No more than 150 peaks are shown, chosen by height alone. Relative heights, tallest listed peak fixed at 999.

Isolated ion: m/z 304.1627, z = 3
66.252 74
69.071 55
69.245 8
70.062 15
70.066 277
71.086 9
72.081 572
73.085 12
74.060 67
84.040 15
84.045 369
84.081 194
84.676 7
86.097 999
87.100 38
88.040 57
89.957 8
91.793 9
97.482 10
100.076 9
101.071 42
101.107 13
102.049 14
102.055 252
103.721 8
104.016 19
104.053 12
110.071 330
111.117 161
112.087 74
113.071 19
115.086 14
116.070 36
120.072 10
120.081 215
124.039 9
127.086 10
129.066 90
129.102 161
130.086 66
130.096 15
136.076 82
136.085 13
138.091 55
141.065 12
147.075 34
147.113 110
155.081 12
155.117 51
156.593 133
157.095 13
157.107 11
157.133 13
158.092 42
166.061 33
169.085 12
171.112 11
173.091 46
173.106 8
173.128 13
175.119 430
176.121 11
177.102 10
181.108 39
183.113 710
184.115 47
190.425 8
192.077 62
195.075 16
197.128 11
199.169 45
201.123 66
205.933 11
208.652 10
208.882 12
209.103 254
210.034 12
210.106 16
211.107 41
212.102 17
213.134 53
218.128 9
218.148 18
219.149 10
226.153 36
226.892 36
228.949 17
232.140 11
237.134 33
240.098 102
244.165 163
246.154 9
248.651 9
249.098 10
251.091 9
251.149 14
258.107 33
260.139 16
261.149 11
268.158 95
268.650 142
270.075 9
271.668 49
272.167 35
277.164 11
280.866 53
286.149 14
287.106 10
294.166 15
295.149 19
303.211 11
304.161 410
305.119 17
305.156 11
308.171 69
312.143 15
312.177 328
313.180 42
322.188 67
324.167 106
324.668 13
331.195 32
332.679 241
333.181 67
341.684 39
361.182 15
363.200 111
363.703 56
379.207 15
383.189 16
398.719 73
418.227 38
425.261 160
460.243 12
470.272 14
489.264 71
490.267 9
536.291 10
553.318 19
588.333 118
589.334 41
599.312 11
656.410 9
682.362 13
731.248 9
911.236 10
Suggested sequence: EVEQIHR, high
PTMs: none; Matched intensity: 50%; Taxon: Mus musculus; Residues whose order the peaks leave open: none
Peak identities:
72.08	imm(V)
73.09	imm(V) iso1
84.05	imm(E-H2O)
86.10	imm(L/I)
87.10	imm(L/I) iso1
101.07	imm(Q)
102.06	a1
110.07	imm(H)
112.09	imm(R-NH3)
156.59	y2++
157.10	y2++ iso1
157.11	y1-H2O
158.09	y1-NH3
175.12	y1
176.12	y1 iso1
201.12	a2
211.11	b2-H2O
213.13	y3++
240.10	internal-EQ-H2O
251.15	internal-IH
258.11	internal-EQ
261.15	y6+++
268.65	y4-NH3++
277.16	y4++
294.17	y2-H2O
295.15	y2-NH3
304.16	p+++
312.18	y2
313.18	y2 iso1
332.68	y5-H2O++
333.18	y5-H2O++ iso1
341.68	y5++
379.21	internal-QIH
425.26	y3
536.29	y4-NH3
553.32	y4
682.36	y5

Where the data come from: Organism: Mus musculus. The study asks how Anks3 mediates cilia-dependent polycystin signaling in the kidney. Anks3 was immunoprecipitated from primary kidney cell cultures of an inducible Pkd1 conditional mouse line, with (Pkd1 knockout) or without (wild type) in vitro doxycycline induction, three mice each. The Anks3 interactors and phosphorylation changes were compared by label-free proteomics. The sample: strain: Pkd1 flox/flox; Pax8rtTA; TetOCre; material: primary kidney cell culture; extract: anti-Anks3 immunoprecipitate, 75 kDa gel band. Proteolysis: trypsin. The experiment used Q Exactive Plus as its mass spectrometer.